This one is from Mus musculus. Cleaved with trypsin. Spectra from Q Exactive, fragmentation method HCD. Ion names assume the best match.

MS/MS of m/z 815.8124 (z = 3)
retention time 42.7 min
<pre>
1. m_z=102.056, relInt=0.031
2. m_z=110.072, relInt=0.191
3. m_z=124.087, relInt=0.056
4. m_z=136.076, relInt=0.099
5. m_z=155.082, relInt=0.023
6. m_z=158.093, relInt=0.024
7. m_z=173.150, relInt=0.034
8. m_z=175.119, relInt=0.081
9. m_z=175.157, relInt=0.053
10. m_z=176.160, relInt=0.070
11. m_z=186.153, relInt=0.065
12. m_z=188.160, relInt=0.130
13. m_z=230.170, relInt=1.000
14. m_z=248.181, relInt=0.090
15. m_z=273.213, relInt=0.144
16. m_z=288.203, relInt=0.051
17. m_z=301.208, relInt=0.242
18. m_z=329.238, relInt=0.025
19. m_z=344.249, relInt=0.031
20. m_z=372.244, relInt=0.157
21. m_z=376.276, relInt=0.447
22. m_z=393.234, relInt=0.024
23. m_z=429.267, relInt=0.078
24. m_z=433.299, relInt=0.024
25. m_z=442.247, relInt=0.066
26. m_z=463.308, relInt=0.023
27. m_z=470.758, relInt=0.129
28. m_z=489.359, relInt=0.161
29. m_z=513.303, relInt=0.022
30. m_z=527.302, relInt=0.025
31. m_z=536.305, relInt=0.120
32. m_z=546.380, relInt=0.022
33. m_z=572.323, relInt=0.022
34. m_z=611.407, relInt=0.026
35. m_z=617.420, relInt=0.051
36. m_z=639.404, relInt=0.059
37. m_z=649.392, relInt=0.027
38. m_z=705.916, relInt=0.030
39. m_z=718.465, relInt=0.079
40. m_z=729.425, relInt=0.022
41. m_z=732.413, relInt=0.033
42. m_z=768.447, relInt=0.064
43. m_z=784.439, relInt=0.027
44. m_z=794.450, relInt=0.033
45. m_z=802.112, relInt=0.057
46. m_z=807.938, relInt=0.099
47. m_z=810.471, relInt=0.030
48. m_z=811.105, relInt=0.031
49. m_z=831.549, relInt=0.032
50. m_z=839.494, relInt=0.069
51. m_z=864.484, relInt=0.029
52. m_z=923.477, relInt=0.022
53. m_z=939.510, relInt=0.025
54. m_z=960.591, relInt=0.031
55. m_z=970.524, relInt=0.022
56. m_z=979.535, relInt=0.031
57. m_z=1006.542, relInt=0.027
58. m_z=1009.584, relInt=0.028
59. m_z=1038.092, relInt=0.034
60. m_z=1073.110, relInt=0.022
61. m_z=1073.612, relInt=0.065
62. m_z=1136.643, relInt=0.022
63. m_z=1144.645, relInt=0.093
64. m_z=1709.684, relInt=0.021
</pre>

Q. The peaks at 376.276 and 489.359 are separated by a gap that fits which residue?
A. Peak-to-peak difference 113.083; matches leucine or isoleucine (L/I), residue mass 113.084.

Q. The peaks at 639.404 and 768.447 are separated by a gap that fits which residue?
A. The gap comes to 129.043. The residue that fits is glutamate (E), residue mass 129.043.

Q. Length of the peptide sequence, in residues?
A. It has 17 residues.

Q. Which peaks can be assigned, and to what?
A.
376.276: y1 +K(tmt)
489.359: y2 +L
617.420: y3 +Q
718.465: y4 +T
831.549: y5 +I
960.591: y6 +E
839.494: y11^2
1073.110: y16^2
301.208: b1 +(tmt)-A
372.244: b2 +A
429.267: b3 +G
639.404: b5 +PL
768.447: b6 +E
807.938: b12^2
864.484: b13^2 +I
970.524: b15-NH3^2
273.213: a1
344.249: a2
611.407: a5
102.056: imm(E)
230.170: intact tag

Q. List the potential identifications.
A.
- (tmt)-AAGPLESSGK(tmt)EEITQLK(tmt) (99%)

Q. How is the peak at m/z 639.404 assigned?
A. You are looking at b5 at m/z 639.404, which corresponds to the first 5 residues (AAGPL), charge 1+.

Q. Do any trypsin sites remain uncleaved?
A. Missed sites: 1, after K10.

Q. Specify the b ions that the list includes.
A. b1, b2, b3, b5, b6, b12 and b13.

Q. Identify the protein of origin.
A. Ribosome-binding protein 1 (Rrbp1, Q99PL5), residues 1529 to 1545.